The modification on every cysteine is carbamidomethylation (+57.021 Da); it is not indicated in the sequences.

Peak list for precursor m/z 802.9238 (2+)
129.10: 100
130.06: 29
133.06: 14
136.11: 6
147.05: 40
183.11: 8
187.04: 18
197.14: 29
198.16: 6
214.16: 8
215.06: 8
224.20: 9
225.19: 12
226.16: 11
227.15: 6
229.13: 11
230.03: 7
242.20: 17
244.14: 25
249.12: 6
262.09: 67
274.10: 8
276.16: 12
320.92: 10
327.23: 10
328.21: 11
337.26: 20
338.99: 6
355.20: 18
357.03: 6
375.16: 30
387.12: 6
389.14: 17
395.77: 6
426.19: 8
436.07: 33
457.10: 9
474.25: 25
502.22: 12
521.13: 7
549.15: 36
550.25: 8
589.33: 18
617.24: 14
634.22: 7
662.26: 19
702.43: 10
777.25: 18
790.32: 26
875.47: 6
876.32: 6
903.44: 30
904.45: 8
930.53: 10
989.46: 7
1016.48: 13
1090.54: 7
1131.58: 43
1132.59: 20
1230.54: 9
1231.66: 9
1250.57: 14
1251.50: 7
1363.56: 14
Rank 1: LWITTSQWDVISR 60%; TLCDVILMVQERK 10%
Fragment annotation for the first candidate: 262.09 [y2]; 375.16 [y3]; 474.25 [y4]; 589.33 [y5]; 903.44 [y7]; 702.43 [b6]; 1016.48 [b8]; 1131.58 [b9]; 1230.54 [b10]; 244.14 [y2-H2O]; 904.45 [y7 13C]; 1132.59 [b9 13C]; 1231.66 [b10 13C]

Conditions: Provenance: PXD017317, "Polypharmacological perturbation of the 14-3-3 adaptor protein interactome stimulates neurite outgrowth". The sample was prepared from Rattus norvegicus. Sample conditions: material: cortical neuron lysate; time: 7 days in vitro; extract: GST-14-3-3 epsilon pull-down. Digestion of the proteins employed trypsin. What were the spectra measured on? Orbitrap Fusion. Fragment masses are of low resolution, good to about 0.5 m/z.